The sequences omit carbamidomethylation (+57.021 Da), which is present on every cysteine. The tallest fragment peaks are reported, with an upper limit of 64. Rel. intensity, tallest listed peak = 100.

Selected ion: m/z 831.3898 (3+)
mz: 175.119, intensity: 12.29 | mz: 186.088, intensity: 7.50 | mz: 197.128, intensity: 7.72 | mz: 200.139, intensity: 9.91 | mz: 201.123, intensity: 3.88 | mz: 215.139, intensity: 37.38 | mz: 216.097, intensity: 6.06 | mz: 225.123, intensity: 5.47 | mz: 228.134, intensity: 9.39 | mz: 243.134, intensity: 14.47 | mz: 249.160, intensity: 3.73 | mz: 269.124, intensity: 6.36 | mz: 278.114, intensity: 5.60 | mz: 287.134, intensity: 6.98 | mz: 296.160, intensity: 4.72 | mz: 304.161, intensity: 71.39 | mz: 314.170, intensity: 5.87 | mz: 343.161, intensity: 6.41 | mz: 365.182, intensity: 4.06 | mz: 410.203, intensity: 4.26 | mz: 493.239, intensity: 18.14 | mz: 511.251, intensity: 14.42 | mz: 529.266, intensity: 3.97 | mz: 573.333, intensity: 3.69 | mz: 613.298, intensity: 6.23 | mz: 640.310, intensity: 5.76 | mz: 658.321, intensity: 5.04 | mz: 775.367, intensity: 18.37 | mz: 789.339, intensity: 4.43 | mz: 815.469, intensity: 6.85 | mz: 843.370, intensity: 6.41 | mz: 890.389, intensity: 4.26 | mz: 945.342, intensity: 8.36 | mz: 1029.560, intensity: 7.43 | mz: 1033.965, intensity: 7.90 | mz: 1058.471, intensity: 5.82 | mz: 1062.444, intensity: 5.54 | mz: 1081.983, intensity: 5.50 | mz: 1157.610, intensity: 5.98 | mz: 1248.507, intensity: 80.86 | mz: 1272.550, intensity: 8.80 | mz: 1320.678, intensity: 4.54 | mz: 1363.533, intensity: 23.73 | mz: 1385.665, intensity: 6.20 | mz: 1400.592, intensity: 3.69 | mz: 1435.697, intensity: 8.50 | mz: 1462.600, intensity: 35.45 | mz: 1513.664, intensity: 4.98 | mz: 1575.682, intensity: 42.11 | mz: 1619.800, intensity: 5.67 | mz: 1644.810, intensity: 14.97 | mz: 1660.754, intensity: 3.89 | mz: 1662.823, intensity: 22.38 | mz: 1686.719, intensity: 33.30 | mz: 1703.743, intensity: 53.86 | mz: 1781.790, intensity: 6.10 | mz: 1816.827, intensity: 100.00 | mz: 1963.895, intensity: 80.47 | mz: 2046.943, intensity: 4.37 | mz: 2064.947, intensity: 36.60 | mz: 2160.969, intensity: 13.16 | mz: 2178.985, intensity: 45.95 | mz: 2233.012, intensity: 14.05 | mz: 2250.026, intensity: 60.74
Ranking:
1) ELANTFLQLVDGEGDDERADER 99%
Mass error: +0.5 ppm | Intensity explained: 79% | Bonds covered: 15 of 21 | Protein: Importin N-terminal domain-containing protein (NEMVEDRAFT_v1g177781, A7RH01) | Residues: 546-567 | Species: Nematostella vectensis | Observed mass: 2491.148 Da
Peak labels: 175.119 y1; 186.088 int. AN; 215.139 a2; 216.097 int. NT; 225.123 b2-H2O; 243.134 b2; 287.134 y2-NH3; 296.160 b3-H2O; 304.161 y2; 314.170 b3; 410.203 b4-H2O; 511.251 b5-H2O; 529.266 b5; 658.321 b6-H2O; 775.367 y6; 843.370 y15-H2O^2; 890.389 y7; 1062.444 y9; 1248.507 y11; 1363.533 y12; 1462.600 y13; 1575.682 y14; 1686.719 y15-NH3; 1703.743 y15; 1816.827 y16; 1963.895 y17; 2046.943 y18-H2O; 2064.947 y18; 2160.969 y19-H2O; 2178.985 y19; 2233.012 y20-NH3; 2250.026 y20

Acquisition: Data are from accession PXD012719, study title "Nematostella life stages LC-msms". Sample organism: Nematostella vectensis. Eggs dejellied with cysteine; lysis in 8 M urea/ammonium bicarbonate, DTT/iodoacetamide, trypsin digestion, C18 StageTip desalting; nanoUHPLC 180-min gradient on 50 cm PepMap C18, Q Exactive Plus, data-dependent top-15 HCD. The sample was digested using trypsin. Multiply charged fragments may be listed at their singly charged m/z, since the data were charge-deconvoluted.